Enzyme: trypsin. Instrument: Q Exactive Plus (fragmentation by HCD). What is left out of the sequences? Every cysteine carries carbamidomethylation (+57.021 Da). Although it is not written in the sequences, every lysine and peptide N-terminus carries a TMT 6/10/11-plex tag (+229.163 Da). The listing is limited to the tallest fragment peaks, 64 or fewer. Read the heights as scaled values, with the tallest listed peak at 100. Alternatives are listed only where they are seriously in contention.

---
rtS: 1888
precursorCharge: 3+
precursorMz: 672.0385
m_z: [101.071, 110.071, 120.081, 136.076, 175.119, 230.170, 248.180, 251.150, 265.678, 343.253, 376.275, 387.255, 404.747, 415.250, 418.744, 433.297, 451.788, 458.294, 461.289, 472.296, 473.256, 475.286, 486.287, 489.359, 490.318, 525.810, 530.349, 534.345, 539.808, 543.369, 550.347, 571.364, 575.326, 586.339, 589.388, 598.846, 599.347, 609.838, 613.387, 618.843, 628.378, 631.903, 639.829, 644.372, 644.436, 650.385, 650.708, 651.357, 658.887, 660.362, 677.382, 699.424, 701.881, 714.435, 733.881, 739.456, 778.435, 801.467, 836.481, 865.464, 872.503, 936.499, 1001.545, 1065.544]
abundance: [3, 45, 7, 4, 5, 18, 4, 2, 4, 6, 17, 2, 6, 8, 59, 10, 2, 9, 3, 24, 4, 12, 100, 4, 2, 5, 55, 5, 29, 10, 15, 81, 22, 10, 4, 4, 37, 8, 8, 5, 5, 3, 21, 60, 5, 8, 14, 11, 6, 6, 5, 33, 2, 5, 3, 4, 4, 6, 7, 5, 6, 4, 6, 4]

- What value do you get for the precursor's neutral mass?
  Computed: 2013.094 Da. Method: (m/z − 1.00728) × 3.

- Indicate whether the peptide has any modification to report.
  Yes - oxidation on M12.

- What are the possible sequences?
  GGEILHIEASTM(ox)PGK (prob. 99%)

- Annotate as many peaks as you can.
  imm. H 110.071, tag ion 230.170, y3++ 265.678, y1 376.275, b6++ 418.744, y2 433.297, b3 473.256, b7++ 475.286, y3 530.349, b8++ 539.808, b9++ 575.326, b4 586.339, b10-H2O++ 609.838, y4-CH4SO 613.387, b10++ 618.843, prec-CH4SO+++ 650.708, y4-NH3 660.362, y4 677.382, b5 699.424, y5-CH4SO 714.435, b12-H2O++ 733.881, y5 778.435, y6-CH4SO 801.467, b6 836.481, y6 865.464, y7-CH4SO 872.503, y7 936.499, y8-CH4SO 1001.545, y8 1065.544

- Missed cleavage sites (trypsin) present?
  The peptide contains none.

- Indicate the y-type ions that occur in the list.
  y1, y2, y3, y4, y5, y6, y7 and y8.

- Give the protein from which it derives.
  Lon protease (lon, A0A6P1ZFG2), residues 638 to 652.